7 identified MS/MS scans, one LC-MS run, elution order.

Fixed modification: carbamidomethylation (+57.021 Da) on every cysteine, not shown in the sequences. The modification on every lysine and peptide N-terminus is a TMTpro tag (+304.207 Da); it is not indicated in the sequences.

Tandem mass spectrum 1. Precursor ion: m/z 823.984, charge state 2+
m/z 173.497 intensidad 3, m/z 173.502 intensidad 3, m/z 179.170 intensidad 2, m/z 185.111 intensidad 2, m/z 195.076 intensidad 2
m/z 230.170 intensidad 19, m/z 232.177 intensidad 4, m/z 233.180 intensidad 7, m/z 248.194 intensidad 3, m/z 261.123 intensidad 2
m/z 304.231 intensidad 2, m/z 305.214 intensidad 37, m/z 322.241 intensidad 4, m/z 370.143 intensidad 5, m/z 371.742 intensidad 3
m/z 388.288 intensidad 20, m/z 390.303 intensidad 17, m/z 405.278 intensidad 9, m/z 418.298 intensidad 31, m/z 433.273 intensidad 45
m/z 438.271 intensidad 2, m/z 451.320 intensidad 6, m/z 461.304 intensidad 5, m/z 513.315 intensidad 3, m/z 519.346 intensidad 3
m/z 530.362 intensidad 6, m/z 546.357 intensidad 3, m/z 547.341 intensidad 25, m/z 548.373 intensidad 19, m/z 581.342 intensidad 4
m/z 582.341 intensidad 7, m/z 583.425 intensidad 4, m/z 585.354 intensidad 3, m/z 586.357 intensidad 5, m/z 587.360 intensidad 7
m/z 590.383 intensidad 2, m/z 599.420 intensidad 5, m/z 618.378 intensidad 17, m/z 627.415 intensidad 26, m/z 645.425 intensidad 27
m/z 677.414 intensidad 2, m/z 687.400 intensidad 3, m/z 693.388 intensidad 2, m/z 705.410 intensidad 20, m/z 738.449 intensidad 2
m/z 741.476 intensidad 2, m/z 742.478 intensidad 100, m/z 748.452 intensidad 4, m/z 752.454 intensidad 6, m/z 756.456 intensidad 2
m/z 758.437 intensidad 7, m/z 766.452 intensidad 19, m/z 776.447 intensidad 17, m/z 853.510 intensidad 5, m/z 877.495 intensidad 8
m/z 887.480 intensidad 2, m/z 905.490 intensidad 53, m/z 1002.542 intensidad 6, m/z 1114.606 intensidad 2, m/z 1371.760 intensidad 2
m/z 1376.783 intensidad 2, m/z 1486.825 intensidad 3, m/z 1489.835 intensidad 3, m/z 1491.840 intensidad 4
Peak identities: y2 +KP = 548.373 | y3 +P = 645.425 | y4 +P = 742.478 | b1 +I = 418.298 | b2 +E = 547.341 | b3 +A = 618.378 | b4 +S = 705.410 | b5 +A = 776.447 | b6 +E = 905.490 | b7 +P = 1002.542 | b9(2+) +PK = 766.452 | y2-H2O = 530.362 | y3-H2O = 627.415 | y5-H2O = 853.510 | b4-H2O = 687.400 | b5-H2O = 758.437 | b6-H2O = 887.480 | a1 = 390.303 | a2 = 519.346 | a3 = 590.383 | a4 = 677.414 | a5 = 748.452 | a6 = 877.495 | internal-EPPK = 756.456 | whole tag = 305.214
Interpretation: IEASAEPPKP, 0.99
Molecular formula: C62[13C]14H125N13[15N]4O22
Taxon: Rattus norvegicus
Stretches of unproven order: none

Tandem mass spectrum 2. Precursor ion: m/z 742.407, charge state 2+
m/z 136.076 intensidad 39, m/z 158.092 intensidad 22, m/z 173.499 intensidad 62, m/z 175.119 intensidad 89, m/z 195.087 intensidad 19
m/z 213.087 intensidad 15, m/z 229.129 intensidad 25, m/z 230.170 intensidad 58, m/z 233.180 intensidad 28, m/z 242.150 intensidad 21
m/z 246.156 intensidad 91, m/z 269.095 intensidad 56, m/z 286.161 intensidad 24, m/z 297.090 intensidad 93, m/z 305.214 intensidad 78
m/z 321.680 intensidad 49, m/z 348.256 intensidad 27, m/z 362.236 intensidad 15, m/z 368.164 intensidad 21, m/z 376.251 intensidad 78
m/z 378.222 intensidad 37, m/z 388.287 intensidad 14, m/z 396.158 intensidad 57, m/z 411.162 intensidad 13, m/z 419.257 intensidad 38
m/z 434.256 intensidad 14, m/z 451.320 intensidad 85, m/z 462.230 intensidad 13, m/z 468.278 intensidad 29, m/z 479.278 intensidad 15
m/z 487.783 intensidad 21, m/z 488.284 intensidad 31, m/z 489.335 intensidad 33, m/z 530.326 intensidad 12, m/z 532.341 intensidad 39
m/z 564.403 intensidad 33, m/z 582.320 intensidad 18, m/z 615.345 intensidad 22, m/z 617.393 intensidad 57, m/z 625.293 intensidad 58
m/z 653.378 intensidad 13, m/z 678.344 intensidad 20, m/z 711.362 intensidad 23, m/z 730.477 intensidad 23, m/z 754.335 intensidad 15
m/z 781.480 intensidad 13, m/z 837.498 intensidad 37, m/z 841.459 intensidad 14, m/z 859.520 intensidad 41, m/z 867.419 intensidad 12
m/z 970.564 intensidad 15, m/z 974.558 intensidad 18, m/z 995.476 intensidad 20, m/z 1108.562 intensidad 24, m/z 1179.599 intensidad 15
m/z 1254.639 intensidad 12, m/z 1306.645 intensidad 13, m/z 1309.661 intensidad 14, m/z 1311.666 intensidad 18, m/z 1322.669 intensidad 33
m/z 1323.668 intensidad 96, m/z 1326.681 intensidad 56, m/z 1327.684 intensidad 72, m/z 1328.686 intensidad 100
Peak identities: y1 +R = 175.119 | y2 +A = 246.156 | y4 +SE = 462.230 | y5 +Y = 625.293 | y6 +E = 754.335 | y7 +L = 867.419 | y8 +Q = 995.476 | y9 +I = 1108.562 | b1 +A = 376.251 | b2 +I = 489.335 | b3 +Q = 617.393 | b4 +L = 730.477 | b5 +E = 859.520 | y1-NH3 = 158.092 | y2-NH3 = 229.129 | a1 = 348.256 | imm. Y = 136.076 | whole tag = 305.214
Interpretation: AIQLEYSEAR, 0.99
Molecular formula: C59[13C]7H107N15[15N]2O21
Taxon: Rattus norvegicus
Stretches of unproven order: S7-E8

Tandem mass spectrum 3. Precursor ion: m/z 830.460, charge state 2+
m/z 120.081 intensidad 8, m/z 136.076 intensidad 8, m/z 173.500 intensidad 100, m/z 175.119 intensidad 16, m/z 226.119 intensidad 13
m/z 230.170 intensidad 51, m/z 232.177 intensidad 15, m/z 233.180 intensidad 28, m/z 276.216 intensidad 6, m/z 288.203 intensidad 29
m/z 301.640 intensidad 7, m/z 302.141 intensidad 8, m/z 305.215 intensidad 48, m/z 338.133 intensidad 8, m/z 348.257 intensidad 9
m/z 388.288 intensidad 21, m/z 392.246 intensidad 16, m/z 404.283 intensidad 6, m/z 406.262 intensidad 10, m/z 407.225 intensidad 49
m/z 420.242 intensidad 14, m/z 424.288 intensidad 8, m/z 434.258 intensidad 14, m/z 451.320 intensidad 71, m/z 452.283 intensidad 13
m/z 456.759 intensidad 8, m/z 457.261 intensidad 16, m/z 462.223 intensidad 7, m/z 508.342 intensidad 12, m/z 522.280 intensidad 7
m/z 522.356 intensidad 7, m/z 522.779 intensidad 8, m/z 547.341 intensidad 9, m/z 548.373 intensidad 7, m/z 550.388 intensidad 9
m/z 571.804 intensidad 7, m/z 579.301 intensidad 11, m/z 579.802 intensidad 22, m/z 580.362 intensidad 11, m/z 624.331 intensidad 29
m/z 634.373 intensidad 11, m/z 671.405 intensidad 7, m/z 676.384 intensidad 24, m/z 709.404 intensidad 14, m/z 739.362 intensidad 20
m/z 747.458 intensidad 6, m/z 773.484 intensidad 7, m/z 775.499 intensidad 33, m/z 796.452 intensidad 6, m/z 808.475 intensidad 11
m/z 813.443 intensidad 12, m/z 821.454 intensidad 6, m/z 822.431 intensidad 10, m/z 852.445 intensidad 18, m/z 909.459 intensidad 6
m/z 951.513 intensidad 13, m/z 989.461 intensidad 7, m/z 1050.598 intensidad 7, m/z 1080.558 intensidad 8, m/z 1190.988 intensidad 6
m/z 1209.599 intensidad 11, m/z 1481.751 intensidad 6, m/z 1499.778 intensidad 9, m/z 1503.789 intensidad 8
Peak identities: y1 +K = 451.320 | y2 +E = 580.362 | y3 +E = 709.404 | y4 +V = 808.475 | y6 +EL = 1050.598 | b1 +S = 392.246 | b4 +MSE = 739.362 | b5 +L = 852.445 | b6 +V = 951.513 | b7 +E = 1080.558 | b8 +E = 1209.599 | p-H2O(2+) = 821.454 | whole tag = 305.215
Interpretation: SMSELVEEK, 0.99
Molecular formula: C59[13C]14H124N12[15N]4O24S
Taxon: Rattus norvegicus
Stretches of unproven order: M2-S3

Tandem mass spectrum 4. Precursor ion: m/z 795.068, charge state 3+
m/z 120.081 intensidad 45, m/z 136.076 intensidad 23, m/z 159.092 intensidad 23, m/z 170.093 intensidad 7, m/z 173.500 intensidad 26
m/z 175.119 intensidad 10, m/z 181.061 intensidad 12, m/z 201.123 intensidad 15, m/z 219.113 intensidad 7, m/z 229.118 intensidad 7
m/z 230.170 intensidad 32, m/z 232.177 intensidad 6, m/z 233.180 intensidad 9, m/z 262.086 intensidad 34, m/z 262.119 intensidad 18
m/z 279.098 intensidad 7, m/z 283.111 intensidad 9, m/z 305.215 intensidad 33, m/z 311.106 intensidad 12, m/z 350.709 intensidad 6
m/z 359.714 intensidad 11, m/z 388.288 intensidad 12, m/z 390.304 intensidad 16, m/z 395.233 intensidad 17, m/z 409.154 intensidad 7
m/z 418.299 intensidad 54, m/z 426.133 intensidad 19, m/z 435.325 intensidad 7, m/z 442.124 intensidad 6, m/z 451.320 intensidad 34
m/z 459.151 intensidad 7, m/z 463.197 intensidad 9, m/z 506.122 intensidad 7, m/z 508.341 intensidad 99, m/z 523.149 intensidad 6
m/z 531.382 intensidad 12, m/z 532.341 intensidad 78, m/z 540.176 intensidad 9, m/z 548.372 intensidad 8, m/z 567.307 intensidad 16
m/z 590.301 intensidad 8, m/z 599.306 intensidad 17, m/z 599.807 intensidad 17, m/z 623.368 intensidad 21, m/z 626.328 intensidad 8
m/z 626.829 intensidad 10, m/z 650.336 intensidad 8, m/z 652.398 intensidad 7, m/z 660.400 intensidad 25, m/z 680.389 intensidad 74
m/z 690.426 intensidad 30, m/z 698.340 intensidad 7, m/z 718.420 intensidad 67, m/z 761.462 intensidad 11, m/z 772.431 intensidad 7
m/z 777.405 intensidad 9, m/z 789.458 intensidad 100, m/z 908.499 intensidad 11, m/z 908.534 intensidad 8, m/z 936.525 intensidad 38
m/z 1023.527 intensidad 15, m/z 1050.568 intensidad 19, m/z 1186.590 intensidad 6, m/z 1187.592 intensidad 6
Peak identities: y1 +K = 451.320 | y2 +G = 508.341 | y3 +D = 623.368 | y4 +G = 680.389 | y6 +LD = 908.499 | y7 +D = 1023.527 | y8 +Y = 1186.590 | b1 +L = 418.299 | b2 +N = 532.341 | b3 +W = 718.420 | b4 +A = 789.458 | b5 +F = 936.525 | b6 +N = 1050.568 | y5-H2O = 777.405 | b4-NH3 = 772.431 | a1 = 390.304 | a3 = 690.426 | a4 = 761.462 | a5 = 908.534 | internal-DL-CO = 201.123 | internal-AF = 219.113 | internal-DL = 229.118 | internal-NM(ox) = 262.086 | internal-FN = 262.119 | internal-YD = 279.098 | internal-M(ox)Y-CO = 283.111 | internal-M(ox)Y = 311.106 | internal-FNM(ox) = 409.154 | internal-M(ox)YD = 426.133 | internal-NM(ox)YD = 540.176 | imm. F = 120.081 | imm. Y = 136.076 | imm. W = 159.092 | whole tag = 305.215 | y8 13C = 1187.592
Interpretation: LNWAFNM(ox)YDLDGDGK, 0.99
Molecular formula: C95[13C]14H161N21[15N]4O32S
Taxon: Rattus norvegicus
Stretches of unproven order: L10-D11

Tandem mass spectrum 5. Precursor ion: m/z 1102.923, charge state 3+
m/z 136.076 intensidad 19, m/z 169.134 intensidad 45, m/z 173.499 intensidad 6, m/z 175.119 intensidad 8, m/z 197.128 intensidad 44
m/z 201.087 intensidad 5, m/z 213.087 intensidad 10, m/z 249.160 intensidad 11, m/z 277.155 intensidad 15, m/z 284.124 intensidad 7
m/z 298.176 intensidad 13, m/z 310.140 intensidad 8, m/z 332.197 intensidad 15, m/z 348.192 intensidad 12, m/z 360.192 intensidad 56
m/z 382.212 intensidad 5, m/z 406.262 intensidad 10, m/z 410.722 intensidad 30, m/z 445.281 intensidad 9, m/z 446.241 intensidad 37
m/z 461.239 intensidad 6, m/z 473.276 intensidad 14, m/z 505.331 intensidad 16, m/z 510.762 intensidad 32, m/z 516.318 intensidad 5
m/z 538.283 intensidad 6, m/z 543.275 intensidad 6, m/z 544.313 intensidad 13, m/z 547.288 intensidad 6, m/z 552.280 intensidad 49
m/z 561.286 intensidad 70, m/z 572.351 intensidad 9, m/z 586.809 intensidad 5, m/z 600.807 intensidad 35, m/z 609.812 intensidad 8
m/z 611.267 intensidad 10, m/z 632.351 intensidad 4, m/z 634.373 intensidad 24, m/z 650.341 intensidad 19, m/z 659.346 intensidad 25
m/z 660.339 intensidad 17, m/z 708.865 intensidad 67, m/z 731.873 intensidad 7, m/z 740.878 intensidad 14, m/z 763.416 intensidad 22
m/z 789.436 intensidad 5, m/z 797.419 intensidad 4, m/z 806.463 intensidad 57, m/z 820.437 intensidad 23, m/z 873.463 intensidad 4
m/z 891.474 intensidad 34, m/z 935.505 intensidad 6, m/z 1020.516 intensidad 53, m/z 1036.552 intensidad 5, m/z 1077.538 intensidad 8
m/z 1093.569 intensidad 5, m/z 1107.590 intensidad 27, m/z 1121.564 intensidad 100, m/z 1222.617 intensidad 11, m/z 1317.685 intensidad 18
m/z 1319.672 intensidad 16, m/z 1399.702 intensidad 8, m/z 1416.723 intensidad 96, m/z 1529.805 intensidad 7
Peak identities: y1 +R = 175.119 | y5 = 572.351 | y7 +PH = 806.463 | y8 +E = 935.505 | y9 +T = 1036.552 | y10 +A = 1107.590 | y11 +D = 1222.617 | y12 +P = 1319.672 | y12(2+) = 660.339 | y13 +P = 1416.723 | y13(2+) = 708.865 | y14 +L = 1529.805 | b1 +T = 406.262 | b2 +V = 505.331 | b3 +E = 634.373 | b4 +E = 763.416 | b5 +G = 820.437 | b6 +A = 891.474 | b7 +E = 1020.516 | b8 +T = 1121.564 | b10 +PV = 1317.685 | y7-NH3 = 789.436 | y13-NH3 = 1399.702 | b6-H2O = 873.463 | a8 = 1093.569 | internal-PV-CO = 169.134 | internal-PV = 197.128 | internal-AE = 201.087 | internal-PD = 213.087 | internal-YL-CO = 249.160 | internal-YL = 277.155 | internal-PDA = 284.124 | internal-TPV = 298.176 | internal-PPD = 310.140 | internal-YLA = 348.192 | internal-PVY = 360.192 | internal-TPVY = 461.239 | internal-PVYL = 473.276 | internal-PVYLA = 544.313 | internal-PPDATE = 611.267 | internal-PHGQLV = 632.351 | imm. Y = 136.076
Interpretation: TVEEGAETPVYLALLPPDATEPHGQLVR, 0.99
Molecular formula: C142[13C]7H237N35[15N]2O47
Taxon: Rattus norvegicus
Stretches of unproven order: P9-V10, Y11-L14, P22-H23, G24-V27

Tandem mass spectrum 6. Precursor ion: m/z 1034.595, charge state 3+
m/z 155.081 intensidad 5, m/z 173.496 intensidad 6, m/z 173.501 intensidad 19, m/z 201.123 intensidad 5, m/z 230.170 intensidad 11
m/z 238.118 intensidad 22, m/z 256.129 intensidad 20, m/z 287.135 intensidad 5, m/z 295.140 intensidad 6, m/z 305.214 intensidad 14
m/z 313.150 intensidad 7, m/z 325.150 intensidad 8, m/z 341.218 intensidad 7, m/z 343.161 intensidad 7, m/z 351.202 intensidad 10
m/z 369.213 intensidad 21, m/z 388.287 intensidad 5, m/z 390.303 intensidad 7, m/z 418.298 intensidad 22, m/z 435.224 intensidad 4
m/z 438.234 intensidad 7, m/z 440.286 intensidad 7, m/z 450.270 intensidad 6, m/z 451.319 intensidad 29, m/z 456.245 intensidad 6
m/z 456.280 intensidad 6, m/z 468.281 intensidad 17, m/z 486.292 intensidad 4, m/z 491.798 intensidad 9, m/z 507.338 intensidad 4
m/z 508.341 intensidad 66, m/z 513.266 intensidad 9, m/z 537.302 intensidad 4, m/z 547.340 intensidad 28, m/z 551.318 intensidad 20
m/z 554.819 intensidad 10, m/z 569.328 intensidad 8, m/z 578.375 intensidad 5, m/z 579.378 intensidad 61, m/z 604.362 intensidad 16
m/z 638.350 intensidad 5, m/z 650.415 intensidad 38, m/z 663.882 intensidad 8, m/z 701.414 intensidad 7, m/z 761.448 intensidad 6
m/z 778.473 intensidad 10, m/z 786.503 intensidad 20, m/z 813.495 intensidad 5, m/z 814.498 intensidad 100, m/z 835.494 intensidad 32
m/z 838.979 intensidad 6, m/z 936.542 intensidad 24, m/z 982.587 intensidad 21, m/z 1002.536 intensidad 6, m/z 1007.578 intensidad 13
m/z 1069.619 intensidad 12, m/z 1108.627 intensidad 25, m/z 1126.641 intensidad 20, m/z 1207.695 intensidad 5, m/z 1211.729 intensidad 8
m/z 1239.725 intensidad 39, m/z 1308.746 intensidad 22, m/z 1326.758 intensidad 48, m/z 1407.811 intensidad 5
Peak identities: y1 +K = 451.319 | y2 +G = 508.341 | y3 +A = 579.378 | y4 +A = 650.415 | y5 +Q = 778.473 | y6 +G = 835.494 | y7 +T = 936.542 | y8 +A = 1007.578 | y9 +T = 1108.627 | y9(2+) = 554.819 | y10 +V = 1207.695 | y11 +T = 1308.746 | y12 +V = 1407.811 | b1 +L = 418.298 | b2 +E = 547.340 | b3 +G = 604.362 | b4 +P = 701.414 | b5 +L = 814.498 | b7 +PA = 982.587 | b8 +S = 1069.619 | b9 +G = 1126.641 | b10 +I = 1239.725 | b11 +S = 1326.758 | y5-NH3 = 761.448 | a1 = 390.303 | a5 = 786.503 | a10 = 1211.729 | internal-GP = 155.081 | internal-IS = 201.123 | internal-PAS-H2O = 238.118 | internal-PAS = 256.129 | internal-TGQ = 287.135 | internal-PASG = 313.150 | internal-SPGT = 343.161 | internal-LPAS = 369.213 | internal-PGTLV = 468.281 | internal-PASGIS = 513.266 | internal-PGTLVT = 569.328 | whole tag = 305.214
Interpretation: LEGPLPASGISPGTLVTVTATGQAAGK, 0.99
Molecular formula: C125[13C]14H235N31[15N]4O43
Taxon: Rattus norvegicus
Stretches of unproven order: P6-A7, P12-L15

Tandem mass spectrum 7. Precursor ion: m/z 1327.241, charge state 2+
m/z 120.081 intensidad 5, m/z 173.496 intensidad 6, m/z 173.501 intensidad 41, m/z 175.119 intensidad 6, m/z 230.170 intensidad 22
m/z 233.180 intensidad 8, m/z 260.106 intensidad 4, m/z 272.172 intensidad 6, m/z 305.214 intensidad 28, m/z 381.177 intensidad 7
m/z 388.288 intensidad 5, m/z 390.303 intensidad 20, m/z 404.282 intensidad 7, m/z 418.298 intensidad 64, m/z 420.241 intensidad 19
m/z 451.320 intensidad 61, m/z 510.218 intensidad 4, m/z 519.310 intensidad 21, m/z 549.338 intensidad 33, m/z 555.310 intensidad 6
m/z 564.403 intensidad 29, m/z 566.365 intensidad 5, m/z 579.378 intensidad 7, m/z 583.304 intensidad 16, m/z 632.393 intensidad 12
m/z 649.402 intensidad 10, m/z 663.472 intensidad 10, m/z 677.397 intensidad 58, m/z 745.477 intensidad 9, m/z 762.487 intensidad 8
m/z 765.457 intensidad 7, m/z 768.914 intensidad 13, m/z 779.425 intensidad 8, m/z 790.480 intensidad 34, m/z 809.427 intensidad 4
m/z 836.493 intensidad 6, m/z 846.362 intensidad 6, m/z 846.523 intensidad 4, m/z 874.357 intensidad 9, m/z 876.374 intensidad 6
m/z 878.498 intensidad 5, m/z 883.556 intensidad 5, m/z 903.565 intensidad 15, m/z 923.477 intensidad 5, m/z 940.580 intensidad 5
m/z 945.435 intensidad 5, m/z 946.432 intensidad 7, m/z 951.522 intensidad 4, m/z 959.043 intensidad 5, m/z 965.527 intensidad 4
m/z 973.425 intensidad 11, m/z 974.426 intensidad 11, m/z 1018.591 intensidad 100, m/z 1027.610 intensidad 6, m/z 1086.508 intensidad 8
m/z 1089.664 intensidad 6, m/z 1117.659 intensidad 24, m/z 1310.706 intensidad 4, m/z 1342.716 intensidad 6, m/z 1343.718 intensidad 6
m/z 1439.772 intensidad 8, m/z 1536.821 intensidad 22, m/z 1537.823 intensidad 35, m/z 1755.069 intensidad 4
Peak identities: y1 +K = 451.320 | y2 +I = 564.403 | y3 +V = 663.472 | y5 +GY = 883.556 | y6 +G = 940.580 | y7 +S = 1027.610 | y10 +GEE = 1342.716 | y11 +P = 1439.772 | y12 +P = 1536.821 | y12(2+) = 768.914 | b1 +I = 418.298 | b2 +M = 549.338 | b3 +Q = 677.397 | b4 +L = 790.480 | b5 +L = 903.565 | b6 +D = 1018.591 | b7 +V = 1117.659 | a1 = 390.303 | a3 = 649.402 | a4 = 762.487 | a7 = 1089.664 | internal-MQ = 260.106 | internal-PPGE = 381.177 | internal-PPGEE = 510.218 | whole tag = 305.214 | y10 13C = 1343.718 | y12 13C = 1537.823
Interpretation: IMQLLDVPPGEESGGYVIK, 0.99
Molecular formula: C108[13C]14H199N23[15N]4O35S
Stretches of unproven order: G10-E12, G15-Y16

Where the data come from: The sample originates from Rattus norvegicus. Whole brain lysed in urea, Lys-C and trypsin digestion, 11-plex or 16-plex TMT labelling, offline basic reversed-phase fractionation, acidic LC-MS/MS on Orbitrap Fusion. The sample: material: whole brain. Enzymatic digestion was performed using trypsin. Acquisition details: instrument Orbitrap Fusion, fragmentation HCD.